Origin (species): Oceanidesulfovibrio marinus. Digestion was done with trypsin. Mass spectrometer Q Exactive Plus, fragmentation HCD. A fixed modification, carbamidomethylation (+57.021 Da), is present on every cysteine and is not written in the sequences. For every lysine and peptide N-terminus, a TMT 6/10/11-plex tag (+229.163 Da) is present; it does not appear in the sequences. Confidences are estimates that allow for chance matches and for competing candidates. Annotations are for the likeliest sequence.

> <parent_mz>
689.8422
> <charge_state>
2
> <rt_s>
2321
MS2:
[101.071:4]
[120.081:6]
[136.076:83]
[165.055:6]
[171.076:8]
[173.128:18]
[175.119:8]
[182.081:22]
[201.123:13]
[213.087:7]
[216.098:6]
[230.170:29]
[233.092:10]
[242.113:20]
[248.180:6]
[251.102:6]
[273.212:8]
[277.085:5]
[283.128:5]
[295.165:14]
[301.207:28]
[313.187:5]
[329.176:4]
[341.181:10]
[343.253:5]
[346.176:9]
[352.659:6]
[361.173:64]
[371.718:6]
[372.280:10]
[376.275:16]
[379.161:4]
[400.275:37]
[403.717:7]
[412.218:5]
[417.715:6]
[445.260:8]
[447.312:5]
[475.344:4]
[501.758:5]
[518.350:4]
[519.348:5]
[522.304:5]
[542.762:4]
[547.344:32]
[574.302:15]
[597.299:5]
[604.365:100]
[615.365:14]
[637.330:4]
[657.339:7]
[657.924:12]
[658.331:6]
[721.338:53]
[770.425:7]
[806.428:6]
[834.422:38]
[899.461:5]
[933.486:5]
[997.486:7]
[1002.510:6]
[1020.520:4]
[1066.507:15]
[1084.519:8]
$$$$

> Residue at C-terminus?
Tyrosine [Y].

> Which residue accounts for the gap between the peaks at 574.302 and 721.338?
It works out to 147.036, which fits methionine (M) with oxidation (residue mass 147.035).

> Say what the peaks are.
101.071: immonium Q; 136.076: immonium Y; 182.081: y1; 230.170: intact tag; 295.165: y2; 445.260: b2; 574.302: b3; 657.339: b4-CH4SO; 721.338: b4; 770.425: b5-CH4SO; 806.428: a5; 834.422: b5; 933.486: b6-CH4SO; 997.486: b6; 1020.520: b7-CH4SO; 1066.507: b7-H2O; 1084.519: b7

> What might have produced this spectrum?
SQEM[Oxidation]IYSLY
How sure: 99%

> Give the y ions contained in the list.
y1 and y2.

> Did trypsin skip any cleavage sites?
No site was missed.